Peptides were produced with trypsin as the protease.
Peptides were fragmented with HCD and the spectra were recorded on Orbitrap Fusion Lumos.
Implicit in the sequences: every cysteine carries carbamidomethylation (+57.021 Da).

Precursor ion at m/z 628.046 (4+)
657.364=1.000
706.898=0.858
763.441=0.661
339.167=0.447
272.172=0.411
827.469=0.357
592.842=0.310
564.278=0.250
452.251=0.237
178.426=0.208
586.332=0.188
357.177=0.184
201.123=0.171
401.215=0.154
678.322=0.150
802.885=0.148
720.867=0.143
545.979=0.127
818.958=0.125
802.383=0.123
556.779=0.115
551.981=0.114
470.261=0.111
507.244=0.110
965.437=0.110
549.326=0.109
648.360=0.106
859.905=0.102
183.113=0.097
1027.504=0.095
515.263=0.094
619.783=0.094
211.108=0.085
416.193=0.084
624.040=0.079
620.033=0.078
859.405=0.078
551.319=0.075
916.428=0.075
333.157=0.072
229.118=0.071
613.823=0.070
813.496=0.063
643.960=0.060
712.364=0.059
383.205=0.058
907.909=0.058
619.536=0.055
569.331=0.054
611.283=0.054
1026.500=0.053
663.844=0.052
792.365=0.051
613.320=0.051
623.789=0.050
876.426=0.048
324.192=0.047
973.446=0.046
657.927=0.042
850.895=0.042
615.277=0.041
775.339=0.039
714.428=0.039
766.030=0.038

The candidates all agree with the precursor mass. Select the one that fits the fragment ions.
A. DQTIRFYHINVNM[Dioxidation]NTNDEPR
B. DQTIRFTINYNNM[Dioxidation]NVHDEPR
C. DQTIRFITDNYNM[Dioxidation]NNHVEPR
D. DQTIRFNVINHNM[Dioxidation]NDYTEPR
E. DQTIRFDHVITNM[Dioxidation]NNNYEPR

E fits best.

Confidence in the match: 90%
Peak identities: 272.172 y2, 564.278 y4, 401.215 y3, 678.322 y5, 802.885 b13^2 M+1, 720.867 b12^2, 802.383 b13^2, 556.779 b9^2, 507.244 b8^2, 859.905 b14^2 M+1, 624.040 p-17^4 M+1, 859.405 b14^2, 916.428 b15^2, 613.823 b10^2 M+1, 383.205 y3-18, 907.909 b15-17^2, 611.283 b15^3, 663.844 b11^2, 792.365 y6, 613.320 b10^2, 623.789 p-17^4, 876.426 b7, 973.446 b16^2, 850.895 b14-17^2, 775.339 y6-17